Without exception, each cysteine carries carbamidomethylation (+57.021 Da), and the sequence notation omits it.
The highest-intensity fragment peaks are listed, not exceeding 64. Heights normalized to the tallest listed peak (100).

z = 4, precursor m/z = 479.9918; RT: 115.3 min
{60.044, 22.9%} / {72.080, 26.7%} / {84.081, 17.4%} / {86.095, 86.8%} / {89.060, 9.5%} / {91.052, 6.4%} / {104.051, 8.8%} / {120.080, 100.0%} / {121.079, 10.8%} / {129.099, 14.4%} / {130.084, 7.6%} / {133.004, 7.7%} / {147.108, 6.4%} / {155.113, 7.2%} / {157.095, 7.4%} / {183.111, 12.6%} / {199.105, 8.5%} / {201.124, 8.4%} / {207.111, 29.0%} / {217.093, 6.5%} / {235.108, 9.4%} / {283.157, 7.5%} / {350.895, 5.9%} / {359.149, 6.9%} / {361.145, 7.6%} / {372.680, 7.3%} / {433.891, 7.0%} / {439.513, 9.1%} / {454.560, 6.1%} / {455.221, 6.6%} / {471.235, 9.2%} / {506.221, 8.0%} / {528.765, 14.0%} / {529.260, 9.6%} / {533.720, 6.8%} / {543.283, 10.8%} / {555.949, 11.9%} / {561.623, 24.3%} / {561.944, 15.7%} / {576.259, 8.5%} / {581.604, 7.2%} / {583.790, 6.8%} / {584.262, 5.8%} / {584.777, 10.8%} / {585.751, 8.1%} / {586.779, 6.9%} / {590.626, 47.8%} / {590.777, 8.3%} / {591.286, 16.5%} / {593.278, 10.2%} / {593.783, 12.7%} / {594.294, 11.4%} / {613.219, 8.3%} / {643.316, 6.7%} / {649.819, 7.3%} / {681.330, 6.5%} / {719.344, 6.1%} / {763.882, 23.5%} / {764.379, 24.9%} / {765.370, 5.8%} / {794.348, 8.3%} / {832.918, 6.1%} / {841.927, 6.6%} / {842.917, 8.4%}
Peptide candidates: unknown
Neutral mass: 1915.938 Da

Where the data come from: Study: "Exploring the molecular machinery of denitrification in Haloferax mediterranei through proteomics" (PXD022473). This one is from Haloferax mediterranei ATCC 33500. Recorded for this sample: strain: R-4 (ATCC 33500); material: membrane fraction (detergent micelles); genotype: wild type; treatment: anaerobic with 50 mM nitrate (denitrifying); time: 6 days anaerobic incubation; medium: 20% salt water with 0.5% yeast extract; extract: Triton X-100 solubilised membrane proteins; method: reversed-phase peptide LC, positive ESI QTOF, Auto MS/MS. Protease for the digest: trypsin. Fragmentation was done with CID.